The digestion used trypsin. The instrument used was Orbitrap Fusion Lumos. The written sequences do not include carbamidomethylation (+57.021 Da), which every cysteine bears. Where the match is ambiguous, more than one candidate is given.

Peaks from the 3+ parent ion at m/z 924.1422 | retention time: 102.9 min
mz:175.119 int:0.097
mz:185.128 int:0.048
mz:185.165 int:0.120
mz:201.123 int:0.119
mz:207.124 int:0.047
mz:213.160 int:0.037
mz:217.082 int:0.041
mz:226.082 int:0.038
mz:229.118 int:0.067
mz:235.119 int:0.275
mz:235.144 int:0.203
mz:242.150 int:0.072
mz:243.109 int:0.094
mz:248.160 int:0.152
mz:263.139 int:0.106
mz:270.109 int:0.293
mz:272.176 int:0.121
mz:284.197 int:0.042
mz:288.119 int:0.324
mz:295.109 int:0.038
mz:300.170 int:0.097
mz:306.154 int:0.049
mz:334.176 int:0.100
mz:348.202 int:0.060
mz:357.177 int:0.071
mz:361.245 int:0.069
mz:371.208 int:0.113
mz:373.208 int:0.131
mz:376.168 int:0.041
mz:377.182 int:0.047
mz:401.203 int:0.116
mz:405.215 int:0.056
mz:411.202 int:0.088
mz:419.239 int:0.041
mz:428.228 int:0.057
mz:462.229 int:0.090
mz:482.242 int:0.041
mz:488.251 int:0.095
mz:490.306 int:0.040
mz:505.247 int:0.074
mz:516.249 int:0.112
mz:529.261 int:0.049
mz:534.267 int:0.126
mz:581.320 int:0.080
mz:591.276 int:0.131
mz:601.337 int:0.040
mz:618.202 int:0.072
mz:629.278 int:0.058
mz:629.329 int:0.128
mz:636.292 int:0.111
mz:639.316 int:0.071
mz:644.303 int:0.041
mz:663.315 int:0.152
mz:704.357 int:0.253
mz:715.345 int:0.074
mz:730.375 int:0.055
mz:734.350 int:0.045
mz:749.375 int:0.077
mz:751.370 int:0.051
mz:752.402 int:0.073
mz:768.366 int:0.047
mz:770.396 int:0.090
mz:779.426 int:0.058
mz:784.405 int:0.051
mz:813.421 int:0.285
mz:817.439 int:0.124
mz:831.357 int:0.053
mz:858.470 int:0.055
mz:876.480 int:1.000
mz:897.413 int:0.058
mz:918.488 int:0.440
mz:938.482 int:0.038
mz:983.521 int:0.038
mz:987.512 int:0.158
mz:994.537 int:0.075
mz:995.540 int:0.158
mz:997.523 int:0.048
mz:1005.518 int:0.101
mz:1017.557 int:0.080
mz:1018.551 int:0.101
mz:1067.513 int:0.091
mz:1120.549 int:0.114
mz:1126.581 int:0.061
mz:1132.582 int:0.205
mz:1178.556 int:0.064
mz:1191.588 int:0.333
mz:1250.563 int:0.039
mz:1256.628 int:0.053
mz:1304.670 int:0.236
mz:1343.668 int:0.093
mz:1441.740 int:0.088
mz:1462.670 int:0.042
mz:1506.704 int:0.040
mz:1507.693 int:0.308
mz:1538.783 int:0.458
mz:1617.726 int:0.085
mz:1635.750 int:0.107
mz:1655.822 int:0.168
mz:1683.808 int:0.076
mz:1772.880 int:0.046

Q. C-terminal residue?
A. Lysine, symbol K.

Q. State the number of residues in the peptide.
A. Its length is 25 residues.

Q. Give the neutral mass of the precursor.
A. 2769.405 Da [(m/z − 1.00728) × 3].

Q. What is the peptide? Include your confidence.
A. ATDLQWIAVYAPHIADEPPTGYITK, probability 0.99

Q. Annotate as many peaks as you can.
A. 248.16 -> y2, 361.25 -> y3, 779.43 -> y7, 876.48 -> y8, 1005.52 -> y9, 1120.55 -> y10, 1191.59 -> y11, 1304.67 -> y12, 1441.74 -> y13, 1538.78 -> y14, 1772.88 -> y16, 288.12 -> b3, 401.20 -> b4, 529.26 -> b5, 715.35 -> b6, 858.47 -> y8-H2O, 987.51 -> y9-H2O, 270.11 -> b3-H2O, 373.21 -> a4, 284.20 -> internal IAV, 306.15 -> internal APH, 334.18 -> internal AVY, 348.20 -> internal PHI, 357.18 -> internal DLQ, 371.21 -> internal WIA, 405.22 -> internal AVYA, 419.24 -> internal APHI, 428.23 -> internal LQW, 534.27 -> internal PHIAD, 629.33 -> internal PPTGYI